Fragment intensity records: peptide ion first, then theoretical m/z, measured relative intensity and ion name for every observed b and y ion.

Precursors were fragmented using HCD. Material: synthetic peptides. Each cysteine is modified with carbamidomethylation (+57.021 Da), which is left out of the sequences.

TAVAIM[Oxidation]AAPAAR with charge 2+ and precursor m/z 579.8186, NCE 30
173.092;59 (b2)
246.156;3 (y2)
272.160;87 (b3)
317.193;2 (y3)
343.198;2 (b4)
414.246;3 (y4)
444.242;48 (y9(2+))
485.283;100 (y5)
493.776;8 (y10(2+))
529.295;1 (y11(2+))
556.320;52 (y6)
603.317;5 (b6)
674.354;4 (b7)
703.356;2 (y7)
887.477;35 (y9)
986.545;6 (y10)

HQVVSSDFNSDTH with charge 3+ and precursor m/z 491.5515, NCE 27
156.077;36 (y1)
257.124;28 (y2)
266.125;24 (b2)
276.150;14 (b5(2+))
360.651;18 (y6(2+))
365.193;29 (b3)
372.151;14 (y3)
459.183;64 (y4)
464.262;61 (b4)
573.226;89 (y5)
720.295;24 (y6)
753.353;100 (b7)
900.421;17 (b8)

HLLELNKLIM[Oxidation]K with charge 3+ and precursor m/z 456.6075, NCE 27
147.113;29 (y1)
251.150;86 (b2)
260.662;5 (y4(2+))
294.148;33 (y2)
324.709;24 (y5(2+))
364.234;17 (b3)
381.731;17 (y6(2+))
407.232;55 (y3)
424.753;5 (b7(2+))
438.273;45 (y7(2+))
481.295;36 (b8(2+))
493.277;100 (b4)
502.794;7 (y8(2+))
520.316;79 (y4)
537.837;26 (b9(2+))
559.336;71 (y9(2+))
606.361;55 (b5)
611.355;17 (b10(2+))
615.878;67 (y10(2+))
648.411;33 (y5)
720.404;36 (b6)
762.454;21 (y6)
848.499;12 (b7)
875.538;10 (y7)
1004.581;5 (y8)

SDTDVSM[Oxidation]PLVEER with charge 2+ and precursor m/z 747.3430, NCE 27
175.119;6 (y1)
203.066;20 (b2)
304.114;10 (b3)
304.162;14 (y2)
419.141;51 (b4)
433.204;37 (y3)
445.226;3 (y7(2+))
488.742;3 (y8(2+))
518.209;26 (b5)
532.273;12 (y4)
538.276;3 (y9(2+))
605.241;7 (b6)
645.357;3 (y5)
646.314;4 (y11(2+))
742.409;100 (y6)
752.277;9 (b7)
889.445;17 (y7)
962.414;1 (b9)
976.477;66 (y8)
1061.482;2 (b10)
1075.545;9 (y9)
1190.572;6 (y10)
1291.620;1 (y11)

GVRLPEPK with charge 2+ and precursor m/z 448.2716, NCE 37
147.113;28 (y1)
157.097;5 (b2)
244.166;82 (y2)
262.171;17 (b5(2+))
313.198;35 (b3)
326.692;2 (b6(2+))
426.282;23 (b4)
470.261;2 (y4)
523.335;6 (b5)
583.345;2 (y5)
652.378;100 (b6)
739.446;2 (y6)
749.430;1 (b7)

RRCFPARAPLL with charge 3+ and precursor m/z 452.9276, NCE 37
132.102;100 (y1)
157.108;31 (b2(2+))
237.124;42 (b3(2+))
245.186;12 (y2)
310.658;23 (b4(2+))
313.210;12 (b2)
342.239;12 (y3)
394.703;31 (b6(2+))
472.753;12 (b7(2+))
556.798;4 (b9(2+))
569.377;8 (y5)
613.340;8 (b10(2+))
640.414;23 (y6)
737.467;73 (y7)
788.398;8 (b6)
884.535;27 (y8)
1044.566;12 (y9)